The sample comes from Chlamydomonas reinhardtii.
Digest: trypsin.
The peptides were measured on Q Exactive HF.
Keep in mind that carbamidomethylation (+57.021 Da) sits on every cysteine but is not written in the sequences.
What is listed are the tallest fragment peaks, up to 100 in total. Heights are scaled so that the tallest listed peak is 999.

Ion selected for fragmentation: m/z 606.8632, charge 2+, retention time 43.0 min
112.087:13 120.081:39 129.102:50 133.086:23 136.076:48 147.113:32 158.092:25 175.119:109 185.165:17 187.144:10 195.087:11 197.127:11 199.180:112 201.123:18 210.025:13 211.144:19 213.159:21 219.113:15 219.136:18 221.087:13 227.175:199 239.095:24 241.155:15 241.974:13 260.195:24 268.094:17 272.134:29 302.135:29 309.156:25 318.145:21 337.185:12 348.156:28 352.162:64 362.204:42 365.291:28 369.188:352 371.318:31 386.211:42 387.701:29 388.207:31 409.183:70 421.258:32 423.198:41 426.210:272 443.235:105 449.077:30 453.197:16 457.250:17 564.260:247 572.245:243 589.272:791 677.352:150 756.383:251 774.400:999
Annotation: 129.102 (y1-H2O), 147.113 (y1), 185.165 (int(IV-CO)), 199.180 (a2), 201.123 (int(IS)), 211.144 (int(LP)), 213.159 (int(IV)), 227.175 (b2), 362.204 (y3), 387.701 (y7²⁺), 564.260 (y5), 677.352 (y6), 756.383 (y7-H2O), 774.400 (y7)
Top candidate: IIVLPISDNTK
Conf.: 99%
Chemical formula: C55H97N13O17 | Calculated mass: 1211.7125 Da | Bonds covered: 6 of 10 | Protein match: Mitogen-activated protein kinase (CHLRE_13g607300v5, A0A2K3D1L5)